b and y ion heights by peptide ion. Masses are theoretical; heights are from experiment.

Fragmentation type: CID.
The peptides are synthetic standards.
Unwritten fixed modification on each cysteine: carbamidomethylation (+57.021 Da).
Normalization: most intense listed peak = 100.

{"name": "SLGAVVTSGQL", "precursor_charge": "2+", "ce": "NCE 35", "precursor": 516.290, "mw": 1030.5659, "ms2": {"201.123": [4, "b2"], "258.145": [1, "b3"], "260.160": [3, "y2"], "317.182": [3, "y3"], "329.182": [5, "b4"], "404.214": [17, "y4"], "428.250": [55, "b5"], "505.262": [100, "y5"], "527.319": [56, "b6"], "604.330": [64, "y6"], "628.366": [15, "b7"], "703.398": [6, "y7"], "715.398": [4, "b8"], "772.420": [4, "b9"], "774.436": [1, "y8"], "831.457": [2, "y9"], "900.479": [24, "b10"], "944.541": [1, "y10"]}}

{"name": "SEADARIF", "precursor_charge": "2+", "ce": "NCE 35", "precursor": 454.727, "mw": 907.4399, "ms2": {"166.086": [9, "y1"], "217.082": [52, "b2"], "279.170": [8, "y2"], "288.119": [11, "b3"], "311.171": [1, "y5 2+"], "315.646": [1, "b6 2+"], "346.690": [3, "y6 2+"], "372.188": [5, "b7 2+"], "403.146": [8, "b4"], "411.211": [2, "y7 2+"], "435.271": [7, "y3"], "474.183": [2, "b5"], "506.309": [17, "y4"], "621.336": [25, "y5"], "630.284": [10, "b6"], "692.373": [100, "y6"], "743.368": [12, "b7"], "821.415": [1, "y7"]}}

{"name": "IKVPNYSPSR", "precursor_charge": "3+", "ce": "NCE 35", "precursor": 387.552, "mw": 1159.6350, "ms2": {"131.579": [1, "y2 2+"], "171.131": [1, "b3 2+"], "175.119": [1, "y1"], "180.106": [9, "y3 2+"], "223.622": [10, "y4 2+"], "242.186": [7, "b2"], "262.151": [4, "y2"], "276.679": [5, "b5 2+"], "305.153": [6, "y5 2+"], "341.255": [4, "b3"], "358.211": [17, "b6 2+"], "359.204": [100, "y3"], "362.175": [2, "y6 2+"], "401.727": [41, "b7 2+"], "410.701": [5, "y7 2+"], "438.307": [1, "b4"], "446.236": [29, "y4"], "450.253": [1, "b8 2+"], "460.235": [34, "y8 2+"], "493.769": [1, "b9 2+"], "524.283": [28, "y9 2+"], "552.350": [6, "b5"], "609.299": [7, "y5"], "715.414": [5, "b6"], "723.342": [1, "y6"], "802.446": [3, "b7"], "820.395": [1, "y7"]}}

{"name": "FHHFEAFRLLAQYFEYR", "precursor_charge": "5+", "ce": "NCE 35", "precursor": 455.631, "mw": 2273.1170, "ms2": {"143.071": [1, "b2 2+"], "169.595": [1, "y2 2+"], "175.119": [2, "y1"], "190.425": [1, "b4 3+"], "233.440": [1, "b5 3+"], "234.116": [2, "y3 2+"], "257.119": [1, "b6 3+"], "285.135": [1, "b2"], "306.142": [1, "b7 3+"], "307.650": [11, "y4 2+"], "338.182": [24, "y2"], "358.175": [1, "b8 3+"], "385.174": [3, "b6 2+"], "389.182": [4, "y5 2+"], "422.194": [1, "b3"], "433.565": [3, "b10 3+"], "457.244": [1, "b11 3+"], "458.709": [1, "b7 2+"], "467.225": [67, "y3"], "502.602": [1, "y11 3+"], "526.281": [1, "y12 3+"], "536.759": [1, "b8 2+"], "545.272": [57, "y8 2+"], "569.262": [1, "b4"], "569.295": [1, "y13 3+"], "593.301": [1, "b9 2+"], "603.307": [6, "b14 3+"], "614.293": [11, "y4"], "618.318": [1, "y14 3+"], "646.321": [2, "b15 3+"], "649.843": [5, "b10 2+"], "685.362": [6, "b11 2+"], "698.305": [1, "b5"], "700.676": [1, "b16 3+"], "749.391": [100, "b12 2+"], "753.399": [1, "y11 2+"], "769.342": [1, "b6"], "777.357": [1, "y5"], "788.917": [1, "y12 2+"], "830.923": [8, "b13 2+"], "904.457": [1, "b14 2+"], "905.415": [1, "y6"], "976.452": [1, "y7"], "1064.032": [1, "y16 2+"], "1072.511": [1, "b8"], "1369.716": [1, "b11"]}}

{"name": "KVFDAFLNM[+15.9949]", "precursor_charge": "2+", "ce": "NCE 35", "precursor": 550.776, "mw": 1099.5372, "ms2": {"166.053": [11, "y1"], "228.171": [6, "b2"], "280.096": [58, "y2"], "281.155": [5, "b5 2+"], "354.689": [1, "b6 2+"], "375.239": [25, "b3"], "393.180": [60, "y3"], "411.231": [1, "b7 2+"], "468.253": [2, "b8 2+"], "490.266": [18, "b4"], "540.249": [61, "y4"], "561.303": [56, "b5"], "611.286": [14, "y5"], "708.372": [88, "b6"], "726.313": [19, "y6"], "821.456": [100, "b7"], "873.381": [11, "y7"], "935.499": [47, "b8"], "972.450": [1, "y8"]}}

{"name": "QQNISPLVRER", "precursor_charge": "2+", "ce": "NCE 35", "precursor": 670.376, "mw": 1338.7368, "ms2": {"257.124": [9, "b2"], "304.162": [14, "y2"], "371.167": [23, "b3"], "385.238": [13, "y6 2+"], "428.754": [19, "y7 2+"], "460.263": [28, "y3"], "484.251": [16, "b4"], "485.296": [23, "y8 2+"], "542.317": [68, "y9 2+"], "559.331": [13, "y4"], "571.283": [16, "b5"], "583.320": [40, "b10 2+"], "606.346": [65, "y10 2+"], "672.415": [1, "y5"], "769.468": [45, "y6"], "781.420": [6, "b7"], "856.500": [54, "y7"], "880.489": [7, "b8"], "969.584": [13, "y8"], "1036.590": [15, "b9"], "1083.627": [8, "y9"], "1165.632": [100, "b10"], "1211.686": [4, "y10"]}}

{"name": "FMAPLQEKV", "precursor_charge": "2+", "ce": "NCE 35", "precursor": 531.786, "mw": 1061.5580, "ms2": {"246.181": [4, "y2"], "252.145": [5, "y4 2+"], "279.116": [46, "b2"], "350.153": [29, "b3"], "357.213": [4, "y6 2+"], "375.224": [3, "y3"], "392.732": [15, "y7 2+"], "447.206": [1, "b4"], "458.252": [4, "y8 2+"], "473.247": [10, "b8 2+"], "503.282": [5, "y4"], "560.290": [2, "b5"], "616.366": [2, "y5"], "688.349": [4, "b6"], "713.419": [75, "y6"], "784.456": [100, "y7"], "817.391": [9, "b7"], "915.497": [2, "y8"], "945.486": [2, "b8"]}}